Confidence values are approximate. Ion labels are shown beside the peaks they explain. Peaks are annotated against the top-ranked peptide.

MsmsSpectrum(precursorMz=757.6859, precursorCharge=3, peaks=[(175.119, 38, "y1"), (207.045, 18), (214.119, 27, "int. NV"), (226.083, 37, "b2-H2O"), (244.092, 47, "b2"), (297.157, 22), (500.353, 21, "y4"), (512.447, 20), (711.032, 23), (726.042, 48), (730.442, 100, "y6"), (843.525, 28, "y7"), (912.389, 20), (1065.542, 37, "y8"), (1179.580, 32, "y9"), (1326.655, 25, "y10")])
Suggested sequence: ENVNVEEMFNC[Cysteinyl]ITELVLR
Certainty: about even, 40%
Next best: something unlisted (about even, 60%)
Neutral mass: 2270.036 Da

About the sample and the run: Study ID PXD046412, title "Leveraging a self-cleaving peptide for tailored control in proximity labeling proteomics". Sample species: Homo sapiens. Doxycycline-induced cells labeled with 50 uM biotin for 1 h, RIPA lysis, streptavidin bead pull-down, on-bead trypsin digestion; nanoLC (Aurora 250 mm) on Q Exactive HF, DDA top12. Recorded for this sample: material: cells; extract: streptavidin pull-down of biotinylated proteins. Digestion was done with trypsin. Acquisition was done on Q Exactive HF. The peak lists were processed by MaxQuant, which moves fragments of known charge to their 1+ m/z.